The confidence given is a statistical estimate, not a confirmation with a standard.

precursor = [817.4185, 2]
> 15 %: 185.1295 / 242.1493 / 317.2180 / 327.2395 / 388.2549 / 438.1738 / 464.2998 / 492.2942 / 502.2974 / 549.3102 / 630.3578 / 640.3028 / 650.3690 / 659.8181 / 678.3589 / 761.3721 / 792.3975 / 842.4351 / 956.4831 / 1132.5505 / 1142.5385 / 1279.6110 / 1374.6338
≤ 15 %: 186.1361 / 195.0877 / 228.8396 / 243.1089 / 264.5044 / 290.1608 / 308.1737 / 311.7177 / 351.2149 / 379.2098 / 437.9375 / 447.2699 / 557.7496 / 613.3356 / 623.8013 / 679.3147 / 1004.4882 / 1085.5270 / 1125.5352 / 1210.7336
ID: IAGLHGENPDQNAGIK - high, 99%
Modifications: none
Elemental formula: C69H112N22O24
Explained intensity: 81%
Species: Cupriavidus metallidurans
Observed mass: 1632.822 Da
Termini: one end was not made by the enzyme
Residues whose order the peaks leave open: I1-A2, P9-D10, I15-K16
Peak assignments: b2 (185.1295) | int. HG (195.0877) | b3 (242.1493) | int. QN (243.1089) | int. GLH (308.1737) | y3 (317.2180) | int. AGLH (379.2098) | y4 (388.2549) | int. HGEN (438.1738) | a5 (464.2998) | b5 (492.2942) | y5 (502.2974) | b6 (549.3102) | y6-NH3 (613.3356) | b12(2+) (623.8013) | y6 (630.3578) | y12(2+) (640.3028) | b7 (678.3589) | b14-NH3(2+) (679.3147) | b8 (792.3975) | y8 (842.4351) | y9 (956.4831) | b10 (1004.4882) | y10 (1085.5270) | y11-NH3 (1125.5352) | b11 (1132.5505) | y11 (1142.5385) | y12 (1279.6110) | b14 (1374.6338)

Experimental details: The origin of the sample is Cupriavidus metallidurans CH34. The proteins had been digested by trypsin. Fragmentation was carried out by HCD, with Orbitrap Exploris 480 as the instrument.